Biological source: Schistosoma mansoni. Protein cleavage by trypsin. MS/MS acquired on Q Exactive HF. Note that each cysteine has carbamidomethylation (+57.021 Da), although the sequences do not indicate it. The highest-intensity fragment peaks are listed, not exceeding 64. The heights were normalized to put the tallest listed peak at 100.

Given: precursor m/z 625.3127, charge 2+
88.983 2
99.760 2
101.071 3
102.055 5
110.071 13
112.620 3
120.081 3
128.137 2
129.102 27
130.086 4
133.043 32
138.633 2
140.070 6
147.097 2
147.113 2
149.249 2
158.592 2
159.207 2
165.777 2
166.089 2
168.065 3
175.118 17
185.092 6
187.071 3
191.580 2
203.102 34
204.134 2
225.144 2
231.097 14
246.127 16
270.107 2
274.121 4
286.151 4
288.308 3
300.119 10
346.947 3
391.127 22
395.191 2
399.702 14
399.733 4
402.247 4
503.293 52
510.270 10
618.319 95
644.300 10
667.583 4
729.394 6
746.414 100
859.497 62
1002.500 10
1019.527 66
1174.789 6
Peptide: TECLKDTVQR
How sure: near certain, 99%
Share of listed intensity explained: 78%; From protein: 2,3-bisphosphoglycerate-dependent phosphoglycerate mutase (Smp_096760, G4VJD5); Residues: 151-160; Taxon: Schistosoma mansoni; Measured neutral mass: 1248.611 Da; Residues the ladder does not order: T1-E2, V8-Q9
Annotated peaks:
- 175.118: y(1)
- 402.247: y(3)
- 503.293: y(4)
- 618.319: y(5)
- 746.414: y(6)
- 859.497: y(7)
- 1019.527: y(8)
- 510.270: y(8)^2
- 231.097: b(2)
- 391.127: b(3)
- 286.151: y(2)-NH3
- 729.394: y(6)-NH3
- 1002.500: y(8)-NH3
- 203.102: a(2)
- 246.127: int(CL-CO)
- 274.121: int(CL)
- 101.071: imm Q
- 102.055: imm E
- 133.043: imm C(cam)